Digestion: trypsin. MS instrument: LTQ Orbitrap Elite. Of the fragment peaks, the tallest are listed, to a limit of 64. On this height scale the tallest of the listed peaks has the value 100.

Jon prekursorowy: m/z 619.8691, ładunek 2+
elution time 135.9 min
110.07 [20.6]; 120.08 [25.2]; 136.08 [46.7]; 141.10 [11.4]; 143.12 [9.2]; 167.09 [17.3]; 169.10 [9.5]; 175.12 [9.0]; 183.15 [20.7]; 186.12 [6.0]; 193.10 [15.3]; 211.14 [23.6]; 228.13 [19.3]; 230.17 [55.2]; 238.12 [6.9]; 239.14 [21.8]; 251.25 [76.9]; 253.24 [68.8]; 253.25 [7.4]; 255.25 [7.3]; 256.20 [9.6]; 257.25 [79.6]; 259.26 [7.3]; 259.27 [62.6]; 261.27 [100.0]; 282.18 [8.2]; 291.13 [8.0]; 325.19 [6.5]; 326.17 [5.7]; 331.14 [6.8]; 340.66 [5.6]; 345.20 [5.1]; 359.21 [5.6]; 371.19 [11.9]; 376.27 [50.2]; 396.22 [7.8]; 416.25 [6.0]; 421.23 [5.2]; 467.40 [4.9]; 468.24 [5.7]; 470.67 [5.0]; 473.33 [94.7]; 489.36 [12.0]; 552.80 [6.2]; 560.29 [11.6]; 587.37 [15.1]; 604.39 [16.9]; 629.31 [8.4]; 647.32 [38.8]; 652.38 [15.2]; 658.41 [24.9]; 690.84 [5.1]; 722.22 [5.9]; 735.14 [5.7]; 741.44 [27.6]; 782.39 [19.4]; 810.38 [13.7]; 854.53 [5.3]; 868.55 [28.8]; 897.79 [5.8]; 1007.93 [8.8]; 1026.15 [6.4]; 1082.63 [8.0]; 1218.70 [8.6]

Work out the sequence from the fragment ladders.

The 2+ precursor at m/z 619.8691 corresponds to a neutral mass of 1237.724 Da.

Beginning at water plus a proton (19.018), read the y ions from the C-terminus:
y1 376.27: +357.25 = K(+229.16)
y2 473.33: +97.06 = P
y3 587.37: +114.04 = N
y4 658.41: +71.04 = A
y6 868.55: +210.14 = perhaps L/I + P (order unknown)
Step from the final y ion to the whole peptide (MH+): 370.18 = an unresolved gap

b ions read from the N-terminal end; the starting point is a proton (1.007):
b? 371.19: +370.18 = an unresolved gap
b? 468.24: +97.05 = P

b 468.24 plus y 658.41 differs from the neutral mass plus two protons by 113.09 = L/I

Result: <370.18>PLANPK[+229.1629], incomplete where a mass is shown. Any L could be I.

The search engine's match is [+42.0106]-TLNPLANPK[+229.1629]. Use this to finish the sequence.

370.18: [+42.0106]-TLN, 370.185 by calculation
Total: 1237.723 Da calculated, 1237.724 Da from the precursor.

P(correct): 0.99
Assigned peaks:
- intact tag, 230.17
- b(2)-H2O, 239.14
- b(3), 371.19
- y(1), 376.27
- b(4), 468.24
- y(2), 473.33
- y(3), 587.37
- y(4), 658.41
- y(6), 868.55